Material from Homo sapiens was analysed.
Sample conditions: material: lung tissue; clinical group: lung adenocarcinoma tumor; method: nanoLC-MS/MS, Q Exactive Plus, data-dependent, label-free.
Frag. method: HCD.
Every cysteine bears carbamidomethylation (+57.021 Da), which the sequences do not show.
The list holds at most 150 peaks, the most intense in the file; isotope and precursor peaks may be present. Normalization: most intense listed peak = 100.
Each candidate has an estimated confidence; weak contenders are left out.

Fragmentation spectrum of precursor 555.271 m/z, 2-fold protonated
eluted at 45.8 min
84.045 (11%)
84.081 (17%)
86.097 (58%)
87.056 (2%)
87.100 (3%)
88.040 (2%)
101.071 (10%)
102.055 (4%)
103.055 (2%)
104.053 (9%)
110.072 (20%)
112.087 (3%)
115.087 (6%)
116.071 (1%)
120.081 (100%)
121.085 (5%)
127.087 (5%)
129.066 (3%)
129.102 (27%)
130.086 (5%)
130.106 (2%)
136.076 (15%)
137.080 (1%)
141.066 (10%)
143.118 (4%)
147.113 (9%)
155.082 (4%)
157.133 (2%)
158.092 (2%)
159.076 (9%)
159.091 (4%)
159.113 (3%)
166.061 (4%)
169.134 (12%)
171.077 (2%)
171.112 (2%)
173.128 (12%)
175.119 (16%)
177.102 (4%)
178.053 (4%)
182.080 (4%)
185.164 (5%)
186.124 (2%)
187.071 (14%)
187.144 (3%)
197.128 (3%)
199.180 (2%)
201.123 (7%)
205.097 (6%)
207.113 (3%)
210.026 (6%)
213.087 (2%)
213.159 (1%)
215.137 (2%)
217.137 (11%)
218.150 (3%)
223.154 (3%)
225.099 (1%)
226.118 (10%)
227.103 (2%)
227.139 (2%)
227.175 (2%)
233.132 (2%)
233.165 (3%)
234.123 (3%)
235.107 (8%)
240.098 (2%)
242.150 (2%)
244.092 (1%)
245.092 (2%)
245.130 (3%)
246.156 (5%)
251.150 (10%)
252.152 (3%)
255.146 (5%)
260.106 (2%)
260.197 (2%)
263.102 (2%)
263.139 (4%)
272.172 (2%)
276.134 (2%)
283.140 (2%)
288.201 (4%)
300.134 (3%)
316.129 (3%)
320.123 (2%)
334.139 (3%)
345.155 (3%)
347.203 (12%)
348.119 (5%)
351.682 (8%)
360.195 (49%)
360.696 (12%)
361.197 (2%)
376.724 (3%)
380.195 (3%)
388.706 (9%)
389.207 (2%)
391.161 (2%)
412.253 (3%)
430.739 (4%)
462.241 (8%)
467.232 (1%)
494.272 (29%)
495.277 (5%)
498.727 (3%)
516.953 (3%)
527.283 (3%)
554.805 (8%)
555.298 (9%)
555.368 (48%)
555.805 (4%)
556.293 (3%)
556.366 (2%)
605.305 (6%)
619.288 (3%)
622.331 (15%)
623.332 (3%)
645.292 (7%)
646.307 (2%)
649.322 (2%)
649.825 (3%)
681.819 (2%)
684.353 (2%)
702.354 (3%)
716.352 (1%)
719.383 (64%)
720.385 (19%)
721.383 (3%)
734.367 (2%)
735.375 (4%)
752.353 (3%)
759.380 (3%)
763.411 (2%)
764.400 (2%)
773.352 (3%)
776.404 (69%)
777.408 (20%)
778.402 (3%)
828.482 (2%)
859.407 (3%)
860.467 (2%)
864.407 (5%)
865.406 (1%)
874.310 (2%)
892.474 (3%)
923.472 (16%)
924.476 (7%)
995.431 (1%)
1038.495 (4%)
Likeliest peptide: ADFGPQFTAR (near certain, 99%)
Molecular formula: C50H72N14O15
Theoretical neutral mass: 1108.5302 Da
Intensity explained: 53%
Backbone bonds with an ion: 9 of 9
Organism: Homo sapiens
Order not shown by the fragments: none
Fragment assignments: Q-NH3 immonium = 84.045; D immonium = 88.040; Q immonium = 101.071; R-NH3 immonium = 112.087; F immonium = 120.081; F immonium 13C = 121.085; int. GP-CO = 127.087; int. GP = 155.082; y(1)-NH3 = 158.092; a(2) = 159.076; y(1) = 175.119; int. FG-CO = 177.102; b(2) = 187.071; int. FG = 205.097; int. PQ = 226.118; int. DF-CO = 235.107; y(2) = 246.156; int. DF = 263.102; int. QF = 276.134; int. GPQ = 283.140; b(3)-H2O = 316.129; int. DFG = 320.123; b(3) = 334.139; y(3) = 347.203; y(6)-NH3²⁺ = 351.682; y(6)²⁺ = 360.195; y(6)²⁺ 13C = 360.696; y(6)²⁺ 13C2 = 361.197; y(7)-NH3²⁺ = 380.195; y(7)²⁺ = 388.706; y(7)²⁺ 13C = 389.207; b(4) = 391.161; y(8)²⁺ = 462.241; y(4) = 494.272; y(4) 13C = 495.277; y(5)-NH3 = 605.305; y(5) = 622.331; y(5) 13C = 623.332; y(6)-NH3 = 702.354; y(6) = 719.383; y(6) 13C = 720.385; y(6) 13C2 = 721.383; y(7)-NH3 = 759.380; y(7) = 776.404; y(7) 13C = 777.408; y(8) = 923.472; y(8) 13C = 924.476; y(9) = 1038.495